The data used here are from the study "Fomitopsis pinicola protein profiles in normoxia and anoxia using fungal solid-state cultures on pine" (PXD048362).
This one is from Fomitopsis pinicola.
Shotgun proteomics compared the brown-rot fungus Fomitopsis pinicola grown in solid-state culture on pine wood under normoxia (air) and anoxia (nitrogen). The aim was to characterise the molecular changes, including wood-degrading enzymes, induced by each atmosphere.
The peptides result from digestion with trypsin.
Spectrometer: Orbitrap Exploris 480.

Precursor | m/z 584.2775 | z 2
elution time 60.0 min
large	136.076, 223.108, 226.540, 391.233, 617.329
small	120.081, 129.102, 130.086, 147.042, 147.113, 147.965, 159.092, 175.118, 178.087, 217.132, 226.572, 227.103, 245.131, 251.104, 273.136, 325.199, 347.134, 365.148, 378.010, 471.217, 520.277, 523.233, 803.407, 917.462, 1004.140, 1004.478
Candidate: YSNWPEPFK [0.99]
Modified residues: none
Calculated mass: 1166.5397 Da
Share of listed intensity explained: 78%
Bond coverage: 7 of 8
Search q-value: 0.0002
Measured neutral mass: 1166.540 Da
Residues whose order the peaks leave open: P7-F8
Fragment assignments:
* 120.08 = immonium F
* 129.10 = y1-H2O+
* 130.09 = y1-NH3+
* 136.08 = immonium Y
* 147.11 = y1+
* 159.09 = immonium W
* 217.13 = int(PF-CO)
* 223.11 = a2+
* 227.10 = int(PE)
* 245.13 = int(PF)
* 251.10 = b2+
* 347.13 = b3-H2O+
* 365.15 = b3+
* 391.23 = y3+
* 520.28 = y4+
* 617.33 = y5+
* 803.41 = y6+
* 917.46 = y7+
* 1004.48 = y8+